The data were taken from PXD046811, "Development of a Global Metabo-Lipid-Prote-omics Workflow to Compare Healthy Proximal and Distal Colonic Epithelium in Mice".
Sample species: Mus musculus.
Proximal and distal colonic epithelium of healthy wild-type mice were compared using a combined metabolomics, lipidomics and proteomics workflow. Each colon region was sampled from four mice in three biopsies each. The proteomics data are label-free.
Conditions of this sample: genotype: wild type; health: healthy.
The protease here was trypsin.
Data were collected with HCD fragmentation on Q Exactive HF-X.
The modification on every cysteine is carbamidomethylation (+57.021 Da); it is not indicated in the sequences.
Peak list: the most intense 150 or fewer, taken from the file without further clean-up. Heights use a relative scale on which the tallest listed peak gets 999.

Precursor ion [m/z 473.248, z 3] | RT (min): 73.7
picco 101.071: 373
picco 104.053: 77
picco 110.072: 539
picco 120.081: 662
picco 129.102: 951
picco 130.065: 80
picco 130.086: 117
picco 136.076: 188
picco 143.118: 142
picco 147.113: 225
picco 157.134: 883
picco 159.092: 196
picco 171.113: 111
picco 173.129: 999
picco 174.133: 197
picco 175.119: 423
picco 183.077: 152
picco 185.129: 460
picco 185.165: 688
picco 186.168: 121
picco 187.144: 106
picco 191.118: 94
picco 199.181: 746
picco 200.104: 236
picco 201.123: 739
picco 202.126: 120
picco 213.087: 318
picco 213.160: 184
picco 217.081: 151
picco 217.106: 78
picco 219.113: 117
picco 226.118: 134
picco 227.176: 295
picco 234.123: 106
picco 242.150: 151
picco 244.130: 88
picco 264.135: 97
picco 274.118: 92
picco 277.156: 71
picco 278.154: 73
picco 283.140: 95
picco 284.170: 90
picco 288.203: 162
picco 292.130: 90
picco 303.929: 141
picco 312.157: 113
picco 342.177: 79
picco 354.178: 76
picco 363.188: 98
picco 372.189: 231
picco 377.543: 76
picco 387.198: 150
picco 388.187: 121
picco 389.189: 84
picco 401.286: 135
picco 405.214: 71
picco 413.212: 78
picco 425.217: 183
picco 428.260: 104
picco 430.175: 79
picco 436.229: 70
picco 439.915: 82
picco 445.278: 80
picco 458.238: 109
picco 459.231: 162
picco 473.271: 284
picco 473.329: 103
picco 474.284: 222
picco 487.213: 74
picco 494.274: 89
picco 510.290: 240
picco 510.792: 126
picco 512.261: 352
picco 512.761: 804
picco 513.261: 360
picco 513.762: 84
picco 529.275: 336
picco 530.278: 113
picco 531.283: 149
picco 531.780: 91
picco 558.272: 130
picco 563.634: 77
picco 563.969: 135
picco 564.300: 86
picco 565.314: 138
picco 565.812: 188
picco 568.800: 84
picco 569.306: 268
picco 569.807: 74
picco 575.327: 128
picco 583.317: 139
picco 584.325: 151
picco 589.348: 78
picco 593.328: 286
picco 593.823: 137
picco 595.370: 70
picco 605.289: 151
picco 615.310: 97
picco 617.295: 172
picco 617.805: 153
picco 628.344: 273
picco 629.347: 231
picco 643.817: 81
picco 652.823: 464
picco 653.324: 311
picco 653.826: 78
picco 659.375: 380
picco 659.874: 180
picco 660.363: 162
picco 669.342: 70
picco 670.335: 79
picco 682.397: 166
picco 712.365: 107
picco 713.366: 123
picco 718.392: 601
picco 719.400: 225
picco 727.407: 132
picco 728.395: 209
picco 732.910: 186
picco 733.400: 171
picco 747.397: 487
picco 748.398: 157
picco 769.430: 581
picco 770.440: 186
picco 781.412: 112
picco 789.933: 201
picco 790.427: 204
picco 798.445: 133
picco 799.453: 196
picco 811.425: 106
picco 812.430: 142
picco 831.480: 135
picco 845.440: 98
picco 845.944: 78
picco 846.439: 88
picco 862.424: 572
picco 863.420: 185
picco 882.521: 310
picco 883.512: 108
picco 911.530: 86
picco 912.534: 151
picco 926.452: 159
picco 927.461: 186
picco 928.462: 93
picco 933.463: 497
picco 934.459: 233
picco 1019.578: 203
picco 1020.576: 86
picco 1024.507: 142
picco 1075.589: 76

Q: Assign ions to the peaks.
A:
ion	m/z
y1+	175.119
y2+	288.203
y4+	660.363
y5+	747.397
y6+	862.424
y7+	933.463
y8++	531.283
y11++	652.823
b2+	185.129
b3+	242.150
y11-H2O++	643.817
a2+	157.134
int. AGDK	372.189
immonium W	159.092
y8++ isotope	531.780
y11++ isotope	653.324
y11++ 2nd isotope	653.826
y5+ isotope	748.398
y6+ isotope	863.420
y7+ isotope	934.459

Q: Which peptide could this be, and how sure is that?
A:
1. LAGDKAN(+0.98)SWWLR 99%